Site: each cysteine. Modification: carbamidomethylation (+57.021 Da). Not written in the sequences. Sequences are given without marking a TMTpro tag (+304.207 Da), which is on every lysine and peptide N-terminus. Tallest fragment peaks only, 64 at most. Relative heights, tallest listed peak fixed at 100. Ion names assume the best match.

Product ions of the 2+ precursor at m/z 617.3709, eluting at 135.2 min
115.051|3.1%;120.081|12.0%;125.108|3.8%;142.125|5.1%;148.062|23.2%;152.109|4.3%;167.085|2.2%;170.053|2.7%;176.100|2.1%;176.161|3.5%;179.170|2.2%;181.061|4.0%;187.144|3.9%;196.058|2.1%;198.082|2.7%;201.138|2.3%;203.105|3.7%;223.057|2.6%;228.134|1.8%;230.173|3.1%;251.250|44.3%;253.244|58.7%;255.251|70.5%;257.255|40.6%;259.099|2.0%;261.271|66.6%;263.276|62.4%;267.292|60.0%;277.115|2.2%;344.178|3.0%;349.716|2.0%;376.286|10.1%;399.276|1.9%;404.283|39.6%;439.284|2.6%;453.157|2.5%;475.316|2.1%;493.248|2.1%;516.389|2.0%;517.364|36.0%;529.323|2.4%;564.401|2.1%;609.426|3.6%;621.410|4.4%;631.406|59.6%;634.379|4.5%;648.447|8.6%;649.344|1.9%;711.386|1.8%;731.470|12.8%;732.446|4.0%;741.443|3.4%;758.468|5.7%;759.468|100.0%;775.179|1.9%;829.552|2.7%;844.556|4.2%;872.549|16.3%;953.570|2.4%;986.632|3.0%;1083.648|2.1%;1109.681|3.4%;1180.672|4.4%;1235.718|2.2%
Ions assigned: y1+ +E (148.062), b1+ +V (404.283), b2+ +I (517.364), b3+ +N (631.406), b4+ +Q (759.468), b5+ +I (872.549), y3-H2O+ (344.178), a1+ (376.286), a4+ (731.470), a5+ (844.556)
Match: VINQILTE
P(correct): 95%
Formula: C49[13C]7H97N11[15N]2O17
Calculated mass: 1232.7301 Da
Precursor mass error: -2.3 ppm
Bonds covered: 6 of 7
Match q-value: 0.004
Observed mass: 1232.727 Da
Specificity: one end was not made by the enzyme
Residues the ladder does not order: L6-T7

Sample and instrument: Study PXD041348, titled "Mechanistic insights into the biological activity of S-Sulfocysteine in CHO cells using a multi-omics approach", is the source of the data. Sample: Cricetulus griseus. Recorded for this sample: run type: fraction series; strain: CHO-K1 GS; material: cells; extract: tryptic peptides, high pH reversed-phase fraction; fraction: fraction 2. Digested with trypsin. Data were collected on timsTOF Pro.